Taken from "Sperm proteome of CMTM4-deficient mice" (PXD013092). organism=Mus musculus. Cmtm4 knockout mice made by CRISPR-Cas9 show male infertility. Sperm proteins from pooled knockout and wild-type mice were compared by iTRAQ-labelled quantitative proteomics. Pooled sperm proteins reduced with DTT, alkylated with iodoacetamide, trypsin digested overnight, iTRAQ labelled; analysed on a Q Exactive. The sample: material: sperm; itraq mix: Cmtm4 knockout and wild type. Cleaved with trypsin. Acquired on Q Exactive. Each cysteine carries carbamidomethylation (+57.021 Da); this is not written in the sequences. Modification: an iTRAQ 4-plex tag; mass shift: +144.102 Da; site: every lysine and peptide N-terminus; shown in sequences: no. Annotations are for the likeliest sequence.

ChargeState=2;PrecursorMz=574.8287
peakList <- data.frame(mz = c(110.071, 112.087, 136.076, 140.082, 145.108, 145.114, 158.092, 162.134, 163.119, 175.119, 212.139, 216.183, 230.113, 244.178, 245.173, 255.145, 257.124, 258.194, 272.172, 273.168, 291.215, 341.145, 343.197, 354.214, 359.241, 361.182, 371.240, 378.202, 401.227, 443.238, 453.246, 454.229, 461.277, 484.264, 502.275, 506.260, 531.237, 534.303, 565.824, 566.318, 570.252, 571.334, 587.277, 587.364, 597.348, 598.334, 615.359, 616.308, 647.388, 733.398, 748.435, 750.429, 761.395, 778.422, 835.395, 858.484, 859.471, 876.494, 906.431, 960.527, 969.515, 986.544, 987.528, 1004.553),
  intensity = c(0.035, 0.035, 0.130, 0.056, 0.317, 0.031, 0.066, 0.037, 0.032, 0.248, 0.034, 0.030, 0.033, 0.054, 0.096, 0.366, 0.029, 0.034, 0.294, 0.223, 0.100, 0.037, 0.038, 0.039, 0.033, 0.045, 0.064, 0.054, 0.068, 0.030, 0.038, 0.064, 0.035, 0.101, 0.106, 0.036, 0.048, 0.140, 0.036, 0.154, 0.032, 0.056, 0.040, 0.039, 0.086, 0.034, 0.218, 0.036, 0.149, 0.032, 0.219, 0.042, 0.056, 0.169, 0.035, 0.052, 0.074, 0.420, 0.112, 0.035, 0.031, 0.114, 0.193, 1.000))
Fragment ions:
- y1, 175.119
- y2, 272.172
- y3, 371.240
- y4, 534.303
- y5, 647.388
- y6, 748.435
- y7, 876.494
- b1, 273.168
- b2, 401.227
- b3, 502.275
- b4, 615.359
- b5, 778.422
- y1-NH3, 158.092
- y2-NH3, 255.145
- y3-NH3, 354.214
- y7-H2O, 858.484
- b3-H2O, 484.264
- b4-H2O, 597.348
- b4-NH3, 598.334
- b5-NH3, 761.395
- a1, 245.173
- a4, 587.364
- a5, 750.429
- p-H2O^2, 565.824
- p-NH3^2, 566.318
- internal QT, 230.113
- internal QTL, 343.197
- internal TLY, 378.202
- internal QTLY, 506.260
- imm R-NH3, 112.087
- imm Y, 136.076
- cleaved tag, 145.108
Candidate: QQTLYVPR
Assignment confidence: very high, 99%
Mods: only the fixed ones; Calculated mass: 1147.6471 Da; Intensity explained: 61%; Backbone bonds with an ion: 7 of 7; Organism: Mus musculus; Neutral mass: 1147.643 Da; Specificity: one end was not made by the enzyme